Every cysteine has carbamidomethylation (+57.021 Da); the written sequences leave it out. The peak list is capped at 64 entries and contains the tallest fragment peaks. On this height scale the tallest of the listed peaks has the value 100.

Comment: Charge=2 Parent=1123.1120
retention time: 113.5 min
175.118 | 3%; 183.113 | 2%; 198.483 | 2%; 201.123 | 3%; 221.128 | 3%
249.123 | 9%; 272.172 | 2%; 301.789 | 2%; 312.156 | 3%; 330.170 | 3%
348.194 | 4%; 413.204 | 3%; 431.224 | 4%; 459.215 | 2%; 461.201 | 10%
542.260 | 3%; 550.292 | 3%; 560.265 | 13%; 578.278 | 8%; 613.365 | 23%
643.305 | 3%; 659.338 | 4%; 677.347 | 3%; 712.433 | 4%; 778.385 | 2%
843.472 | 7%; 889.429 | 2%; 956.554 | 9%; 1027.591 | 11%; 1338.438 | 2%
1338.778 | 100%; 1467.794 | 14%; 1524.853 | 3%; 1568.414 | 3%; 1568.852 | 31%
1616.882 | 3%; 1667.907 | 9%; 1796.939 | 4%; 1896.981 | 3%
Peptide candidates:
#1 TFVTEVTEPTLALMVPLLDR 0.99
Mods: none | Molecular formula: C102H169N23O31S | Precursor error: +0.8 ppm | Explained intensity: 75% | Source protein: Elongation factor 3 (SMACR_03040, A0A8S8ZNZ7) | Location: 240-259 | Termini: one end was not made by the enzyme | Stretches of unproven order: T1-F2, T4-E5, T7-E8, P9-L11, P16-D19
Annotation:
1338.778  y12
1568.852  y14
613.365  y5
560.265  b5-H2O
1027.591  y9
956.554  y8
249.123  b2
578.278  b5
843.472  y7
712.433  y6
659.338  b6-H2O
431.224  b4-H2O
348.194  b3
201.123  internal VT
677.347  b6
175.118  y1
221.128  a2
889.429  b8-H2O
183.113  internal VT-H2O

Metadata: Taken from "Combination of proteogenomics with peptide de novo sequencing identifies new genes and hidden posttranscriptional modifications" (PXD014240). The specimen is from Sordaria macrospora. Sample conditions: strain: R19027 (wild type); genotype: wild type; genome: PRJNA391581; material: mycelium; time: 7 days; medium: BMM liquid medium; method: trypsin digestion, pH 8. For digestion, trypsin was used.